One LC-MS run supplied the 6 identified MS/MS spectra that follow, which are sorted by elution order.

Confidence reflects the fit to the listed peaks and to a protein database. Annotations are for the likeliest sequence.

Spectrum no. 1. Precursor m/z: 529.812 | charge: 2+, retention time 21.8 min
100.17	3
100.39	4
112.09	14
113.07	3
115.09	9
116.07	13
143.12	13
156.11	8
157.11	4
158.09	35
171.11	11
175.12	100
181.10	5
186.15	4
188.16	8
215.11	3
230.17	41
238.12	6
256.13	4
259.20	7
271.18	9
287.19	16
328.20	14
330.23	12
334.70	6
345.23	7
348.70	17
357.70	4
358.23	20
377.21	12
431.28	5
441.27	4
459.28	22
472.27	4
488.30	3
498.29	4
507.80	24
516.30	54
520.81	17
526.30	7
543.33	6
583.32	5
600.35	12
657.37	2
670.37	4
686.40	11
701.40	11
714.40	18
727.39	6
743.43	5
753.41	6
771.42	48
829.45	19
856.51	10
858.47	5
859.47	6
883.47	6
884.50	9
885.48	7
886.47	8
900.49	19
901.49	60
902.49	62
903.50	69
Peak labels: 175.12 [y1+], 516.30 [b4+], 771.42 [b7+], 230.17 [whole tag], 158.09 [y1-NH3+], 459.28 [b3+], 358.23 [b2+], 714.40 [b6+], 520.81 [p-H2O++], 287.19 [b1+], 112.09 [immonium R-NH3], 328.20 [y3-NH3+], 143.12 [int GL-CO], 330.23 [a2+], 600.35 [y6+], 171.11 [int GL], 686.40 [a6+], 701.40 [y7+], 856.51 [a8+], 271.18 [y2-NH3+], 884.50 [b8+], 526.30 [y5-NH3+], 259.20 [a1+], 345.23 [y3+], 543.33 [y5+], 238.12 [int TGP-H2O], 753.41 [b7-H2O+], 431.28 [a3+], 743.43 [a7+], 583.32 [y6-NH3+], 256.13 [int TGP], 441.27 [b3-H2O+], 498.29 [b4-H2O+], 157.11 [y1-H2O+], 488.30 [a4+]
Ranked matches:
* (tmt)-GATGPTGLR [0.99]
Elemental formula: C42[13C]4H80N13[15N]O14
Calculated monoisotopic mass: 1057.6083 Da
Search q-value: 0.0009
Organism: Oreochromis niloticus

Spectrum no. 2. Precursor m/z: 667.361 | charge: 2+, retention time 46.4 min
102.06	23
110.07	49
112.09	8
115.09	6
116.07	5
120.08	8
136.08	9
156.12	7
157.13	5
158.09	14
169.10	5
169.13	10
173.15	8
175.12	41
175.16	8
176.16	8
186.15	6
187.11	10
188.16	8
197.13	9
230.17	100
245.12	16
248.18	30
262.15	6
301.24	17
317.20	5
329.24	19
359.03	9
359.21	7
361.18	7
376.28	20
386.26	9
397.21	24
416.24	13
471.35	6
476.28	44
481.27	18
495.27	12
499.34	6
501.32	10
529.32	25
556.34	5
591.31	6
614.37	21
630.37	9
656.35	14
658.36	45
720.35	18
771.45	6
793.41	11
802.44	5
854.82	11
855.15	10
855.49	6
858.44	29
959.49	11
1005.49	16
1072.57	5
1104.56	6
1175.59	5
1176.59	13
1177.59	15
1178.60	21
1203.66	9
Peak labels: 230.17 [whole tag], 658.36 [p-H2O++], 476.28 [y4+], 175.12 [y1+], 858.44 [b6+], 102.06 [immonium E], 614.37 [b4+], 329.24 [b1+], 720.35 [y6+], 301.24 [a1+], 245.12 [y2-NH3+], 1005.49 [y9+], 158.09 [y1-NH3+], 959.49 [b7+], 386.26 [b2+], 112.09 [immonium R-NH3], 499.34 [b3+], 262.15 [y2+], 471.35 [a3+], 591.31 [y5+], 1072.57 [b8+]
Ranked matches:
* (tmt)-VGLDEDTLSR [0.99]
Elemental formula: C53[13C]4H97N14[15N]O21
Calculated monoisotopic mass: 1332.7088 Da
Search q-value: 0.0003
Organism: Oreochromis niloticus

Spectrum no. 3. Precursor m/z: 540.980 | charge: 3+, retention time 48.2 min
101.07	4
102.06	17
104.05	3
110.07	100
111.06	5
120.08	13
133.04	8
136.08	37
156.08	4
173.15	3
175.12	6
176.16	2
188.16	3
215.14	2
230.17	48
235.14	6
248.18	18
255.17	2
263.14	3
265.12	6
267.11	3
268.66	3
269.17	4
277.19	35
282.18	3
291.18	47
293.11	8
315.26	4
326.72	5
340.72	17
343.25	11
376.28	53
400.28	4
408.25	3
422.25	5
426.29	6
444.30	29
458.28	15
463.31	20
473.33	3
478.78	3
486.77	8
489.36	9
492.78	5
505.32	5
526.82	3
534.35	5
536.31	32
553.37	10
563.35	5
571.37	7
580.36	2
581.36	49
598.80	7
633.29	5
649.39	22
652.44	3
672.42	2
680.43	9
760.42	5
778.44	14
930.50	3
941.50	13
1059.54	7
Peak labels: 110.07 [immonium H], 376.28 [y1+], 581.36 [b3+], 230.17 [whole tag], 291.18 [b3++], 136.08 [immonium Y], 536.31 [y2+], 444.30 [b2+], 649.39 [y3+], 102.06 [immonium E], 340.72 [b4++], 778.44 [y4+], 941.50 [y5+], 343.25 [b1+], 553.37 [a3+], 680.43 [b4+], 133.04 [immonium C(cam)], 293.11 [int YE], 486.77 [b6++], 265.12 [int YE-CO], 235.14 [int VY-CO], 426.29 [b2-H2O+], 422.25 [b5++], 563.35 [b3-H2O+], 760.42 [y4-H2O+], 315.26 [a1+], 282.18 [b3-H2O++], 268.66 [y2++], 263.14 [int VY], 652.44 [a4+]
Ranked matches:
* (tmt)-LTHVYELC(cam)K(tmt) [0.99]
Elemental formula: C68[13C]8H123N15[15N]2O19S
Calculated monoisotopic mass: 1619.9111 Da
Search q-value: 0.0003
Organism: Oreochromis niloticus

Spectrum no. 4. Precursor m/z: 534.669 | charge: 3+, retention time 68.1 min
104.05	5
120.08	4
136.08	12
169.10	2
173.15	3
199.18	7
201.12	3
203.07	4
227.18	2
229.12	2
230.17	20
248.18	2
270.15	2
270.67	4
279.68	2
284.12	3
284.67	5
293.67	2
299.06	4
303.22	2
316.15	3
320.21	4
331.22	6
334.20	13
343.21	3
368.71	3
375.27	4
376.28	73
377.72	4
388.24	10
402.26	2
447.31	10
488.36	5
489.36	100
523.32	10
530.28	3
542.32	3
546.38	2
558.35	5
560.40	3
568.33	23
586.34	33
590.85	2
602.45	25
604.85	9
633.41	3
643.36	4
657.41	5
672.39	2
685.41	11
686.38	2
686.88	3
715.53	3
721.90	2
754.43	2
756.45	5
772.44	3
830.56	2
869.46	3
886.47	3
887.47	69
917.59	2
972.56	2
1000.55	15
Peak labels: 489.36 [y2+], 376.28 [y1+], 887.47 [b7+], 586.34 [b4+], 602.45 [y3+], 568.33 [b4-H2O+], 230.17 [whole tag], 1000.55 [b8+], 685.41 [b5+], 388.24 [b2+], 199.18 [int LI-CO], 331.22 [b1+], 657.41 [a5+], 558.35 [a4+], 203.07 [int SD], 201.12 [int TV], 772.44 [b6+], 316.15 [int SDL], 715.53 [y4+], 869.46 [b7-H2O+], 227.18 [int LI], 754.43 [b6-H2O+], 830.56 [y5+], 972.56 [a8+], 229.12 [int DL], 303.22 [a1+], 917.59 [y6+]
Ranked matches:
* (tmt)-TGPTVSDLILK(tmt) [0.99]
Elemental formula: C67[13C]8H130N14[15N]2O21
Calculated monoisotopic mass: 1600.9806 Da
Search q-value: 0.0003
Organism: Oreochromis niloticus

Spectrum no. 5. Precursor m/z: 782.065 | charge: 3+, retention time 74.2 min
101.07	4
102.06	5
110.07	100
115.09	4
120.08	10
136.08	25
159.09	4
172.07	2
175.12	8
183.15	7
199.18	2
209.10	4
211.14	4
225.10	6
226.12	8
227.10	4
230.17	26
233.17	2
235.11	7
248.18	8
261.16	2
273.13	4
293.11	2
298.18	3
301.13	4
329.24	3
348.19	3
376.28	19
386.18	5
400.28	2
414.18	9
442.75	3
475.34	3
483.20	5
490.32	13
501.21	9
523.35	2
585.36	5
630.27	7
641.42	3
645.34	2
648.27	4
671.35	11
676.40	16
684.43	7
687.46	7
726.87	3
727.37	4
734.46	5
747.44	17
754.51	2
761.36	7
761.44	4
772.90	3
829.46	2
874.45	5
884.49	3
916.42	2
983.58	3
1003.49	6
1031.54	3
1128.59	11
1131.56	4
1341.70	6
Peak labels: 110.07 [immonium H], 230.17 [whole tag], 136.08 [immonium Y], 376.28 [y1+], 747.44 [y4+], 676.40 [y3+], 490.32 [y2+], 671.35 [y9++], 120.08 [immonium F], 414.18 [b3+], 501.21 [b4+], 235.11 [int SF], 183.15 [int PI-CO], 761.36 [b6+], 630.27 [b5-H2O+], 1003.49 [b8+], 225.10 [int HS], 1341.70 [y9+], 102.06 [immonium E], 386.18 [a3+], 483.20 [b4-H2O+], 874.45 [b7+], 209.10 [int HA], 301.13 [int YH], 1131.56 [y7+], 648.27 [b5+], 273.13 [int YH-CO], 727.37 [y10-H2O++ isotope], 211.14 [int PI], 227.10 [int EP], 159.09 [immonium W], 884.49 [y5+], 348.19 [int SFL], 298.18 [int PIS], 442.75 [y5++], 726.87 [y10-H2O++], 261.16 [int FL], 233.17 [int FL-CO]
Ranked matches:
* (ac)-AYHSFLLEPISC(cam)HAWNK(tmt) [0.99]
Elemental formula: C106[13C]4H159N26[15N]O28S
Calculated monoisotopic mass: 2343.1673 Da
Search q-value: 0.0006
Organism: Oreochromis niloticus

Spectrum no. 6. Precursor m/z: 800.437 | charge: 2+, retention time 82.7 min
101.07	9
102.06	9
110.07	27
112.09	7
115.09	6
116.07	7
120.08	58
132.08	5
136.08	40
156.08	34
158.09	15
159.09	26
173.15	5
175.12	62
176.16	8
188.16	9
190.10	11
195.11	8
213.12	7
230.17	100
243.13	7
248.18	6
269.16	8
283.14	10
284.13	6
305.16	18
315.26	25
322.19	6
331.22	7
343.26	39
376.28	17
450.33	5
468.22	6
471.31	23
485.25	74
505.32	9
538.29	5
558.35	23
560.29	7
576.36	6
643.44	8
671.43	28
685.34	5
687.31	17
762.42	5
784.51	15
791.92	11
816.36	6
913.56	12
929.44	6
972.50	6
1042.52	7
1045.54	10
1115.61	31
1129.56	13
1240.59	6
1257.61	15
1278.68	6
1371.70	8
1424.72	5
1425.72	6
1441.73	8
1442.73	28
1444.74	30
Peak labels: 230.17 [whole tag], 485.25 [y3+], 175.12 [y1+], 120.08 [immonium F], 136.08 [immonium Y], 343.26 [b1+], 1115.61 [b8+], 671.43 [b4+], 315.26 [a1+], 558.35 [b3+], 471.31 [b2+], 305.16 [y2-NH3+], 687.31 [y5+], 784.51 [b5+], 158.09 [y1-NH3+], 1257.61 [y10+], 1129.56 [y9+], 913.56 [b6+], 791.92 [p-NH3++], 102.06 [immonium E], 101.07 [immonium Q], 643.44 [a4+], 243.13 [int LE], 112.09 [immonium R-NH3], 1042.52 [y8+], 816.36 [y6+], 1278.68 [b9+], 322.19 [y2+], 929.44 [y7+], 1240.59 [y10-NH3+], 468.22 [y3-NH3+]
Ranked matches:
* (tmt)-LQSLLESDYFR [0.99]
Elemental formula: C70[13C]4H115N16[15N]O22
Calculated monoisotopic mass: 1598.8507 Da
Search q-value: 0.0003
Organism: Oreochromis niloticus

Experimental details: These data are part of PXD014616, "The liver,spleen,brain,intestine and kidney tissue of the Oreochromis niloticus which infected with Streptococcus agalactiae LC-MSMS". The sample was prepared from Oreochromis niloticus niloticus. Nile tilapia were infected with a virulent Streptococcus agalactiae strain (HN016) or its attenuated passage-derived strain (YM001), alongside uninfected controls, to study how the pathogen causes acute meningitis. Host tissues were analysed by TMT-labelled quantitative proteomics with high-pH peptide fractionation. Tissue lysis in urea/SDS, reduction, alkylation, trypsin digestion, TMT labelling, pooling, high-pH reversed-phase fractionation, then nanoLC C18 with Q Exactive MS/MS (m/z 350-1300). Recorded for this sample: fraction: 5. Enzyme used for proteolysis: trypsin. How were the spectra acquired? On Q Exactive, using HCD.